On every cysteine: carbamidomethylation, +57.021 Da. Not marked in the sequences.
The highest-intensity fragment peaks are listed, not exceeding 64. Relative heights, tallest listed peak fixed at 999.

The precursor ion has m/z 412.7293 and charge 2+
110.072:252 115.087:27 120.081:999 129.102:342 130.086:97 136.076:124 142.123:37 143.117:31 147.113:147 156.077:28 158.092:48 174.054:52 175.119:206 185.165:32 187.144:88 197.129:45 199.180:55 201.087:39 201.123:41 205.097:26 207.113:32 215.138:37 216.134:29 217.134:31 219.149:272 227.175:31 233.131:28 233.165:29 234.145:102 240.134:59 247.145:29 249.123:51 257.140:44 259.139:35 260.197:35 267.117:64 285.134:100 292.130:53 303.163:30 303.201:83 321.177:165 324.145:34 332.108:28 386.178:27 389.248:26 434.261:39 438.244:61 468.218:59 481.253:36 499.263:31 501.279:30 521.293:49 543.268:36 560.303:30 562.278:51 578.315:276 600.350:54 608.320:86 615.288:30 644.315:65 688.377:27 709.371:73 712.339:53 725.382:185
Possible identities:
1) VFGSLSSK, probability 99%
Mods: none
Monoisotopic mass: 823.4440 Da
Error: +0.1 ppm
Bond coverage: 7 of 7
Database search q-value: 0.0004
Observed mass: 823.444 Da
Order taken from the database: none
Ion assignments: 120.081 imm. F | 129.102 y1-H2O | 578.315 y6 | 219.149 a2 | 725.382 y7 | 321.177 y3 | 147.113 y1 | 234.145 y2 | 130.086 y1-NH3 | 292.130 internal FGS | 521.293 y5 | 201.123 internal SL | 434.261 y4 | 303.163 y3-H2O | 560.303 y6-H2O | 216.134 y2-H2O | 247.145 b2 | 205.097 internal FG

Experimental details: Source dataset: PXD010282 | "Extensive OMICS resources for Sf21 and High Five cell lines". Species listed for the study: Spodoptera frugiperda and Trichoplusia ni. Sample details: strain: Sf21; material: cells; extract: tryptic peptides, high pH reversed-phase prefractionated; method: MaxQuant Andromeda peak list, HCD FTMS. Proteolysis: trypsin. Processing: isotope clusters collapsed and converted to charge 1; other peaks left as measured.